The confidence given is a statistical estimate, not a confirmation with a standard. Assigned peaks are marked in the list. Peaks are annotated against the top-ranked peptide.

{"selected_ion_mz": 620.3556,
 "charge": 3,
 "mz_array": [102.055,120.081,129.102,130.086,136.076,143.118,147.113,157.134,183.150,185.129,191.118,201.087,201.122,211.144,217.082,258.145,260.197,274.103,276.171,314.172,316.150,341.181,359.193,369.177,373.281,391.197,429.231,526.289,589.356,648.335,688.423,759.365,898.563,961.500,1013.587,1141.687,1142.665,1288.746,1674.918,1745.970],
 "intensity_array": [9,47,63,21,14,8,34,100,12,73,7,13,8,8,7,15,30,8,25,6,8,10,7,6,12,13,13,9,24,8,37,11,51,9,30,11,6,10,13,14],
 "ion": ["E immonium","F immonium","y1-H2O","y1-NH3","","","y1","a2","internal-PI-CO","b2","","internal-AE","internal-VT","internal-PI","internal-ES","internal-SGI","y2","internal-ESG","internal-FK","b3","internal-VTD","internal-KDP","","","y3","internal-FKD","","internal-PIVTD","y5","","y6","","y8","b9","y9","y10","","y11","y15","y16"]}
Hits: {"LAESGIFKDPIVTDILK": "very strong"}
Mods: none; Elemental formula: C86H143N19O26; Matched intensity: 90%; Backbone bonds with an ion: 12 of 16; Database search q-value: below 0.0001; Protein's organism: Bacillus subtilis

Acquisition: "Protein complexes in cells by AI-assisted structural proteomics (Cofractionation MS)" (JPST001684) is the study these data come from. The sample was obtained from Bacillus subtilis subsp. subtilis str. 168. Recorded for this sample: strain: 168. Proteins were subjected to digestion with trypsin. Spectra were acquired on Q Exactive.